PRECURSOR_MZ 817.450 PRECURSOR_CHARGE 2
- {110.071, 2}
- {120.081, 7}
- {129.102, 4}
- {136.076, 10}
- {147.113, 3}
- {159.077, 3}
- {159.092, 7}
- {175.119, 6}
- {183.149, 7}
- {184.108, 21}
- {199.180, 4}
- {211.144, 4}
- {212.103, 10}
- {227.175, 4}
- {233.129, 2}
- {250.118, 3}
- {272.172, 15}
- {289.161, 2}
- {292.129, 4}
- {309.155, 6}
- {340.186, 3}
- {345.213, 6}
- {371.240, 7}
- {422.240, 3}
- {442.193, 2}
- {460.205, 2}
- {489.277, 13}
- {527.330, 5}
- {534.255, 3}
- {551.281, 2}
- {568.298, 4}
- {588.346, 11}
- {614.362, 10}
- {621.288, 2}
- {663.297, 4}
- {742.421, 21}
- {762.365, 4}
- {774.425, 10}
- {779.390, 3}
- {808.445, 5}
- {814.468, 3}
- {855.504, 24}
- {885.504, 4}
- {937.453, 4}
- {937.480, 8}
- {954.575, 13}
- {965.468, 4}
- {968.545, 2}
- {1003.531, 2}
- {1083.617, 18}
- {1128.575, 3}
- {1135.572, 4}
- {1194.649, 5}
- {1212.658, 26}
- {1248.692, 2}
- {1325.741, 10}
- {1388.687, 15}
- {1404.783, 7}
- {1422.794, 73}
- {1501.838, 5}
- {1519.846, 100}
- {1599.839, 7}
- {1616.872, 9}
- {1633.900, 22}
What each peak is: 175.119 y1, 272.172 y2, 371.240 y3, 527.330 y5, 614.362 y6, 742.421 y7, 855.504 y8, 954.575 y9, 1083.617 y10, 1212.658 y11, 1325.741 y12, 1422.794 y13, 1519.846 y14, 212.103 b2, 309.155 b3, 422.240 b4, 551.281 b5, 779.390 b7, 1194.649 y11-H2O, 1404.783 y13-H2O, 1501.838 y14-H2O, 292.129 b3-NH3, 534.255 b5-NH3, 663.297 b6-NH3, 762.365 b7-NH3, 184.108 a2, 808.445 precursor-H2O++, 1633.900 precursor, 183.149 internal-PI-CO, 211.144 internal-PI, 340.186 internal-PIE, 568.298 internal-PIEEV
Shortlist:
* NPPIEEVIQSGVVPR (0.99)
Elemental formula: C72H120N20O23
Calculated mass: 1632.8835 Da
Intensity explained: 73%
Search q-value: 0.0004

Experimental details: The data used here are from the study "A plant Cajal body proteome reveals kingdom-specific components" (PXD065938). Sample from Nicotiana benthamiana. Conditions of this sample: material: leaf nuclear fractions and isolated Cajal bodies; extract: fluorescence-activated sorted nuclei and particles, crosslink reversed; method: label-free, Orbitrap Exploris 480, top20 HCD; pooled peak list. The peptides result from digestion with trypsin. Fragments with a clear isotope pattern were recalculated as singly charged ions.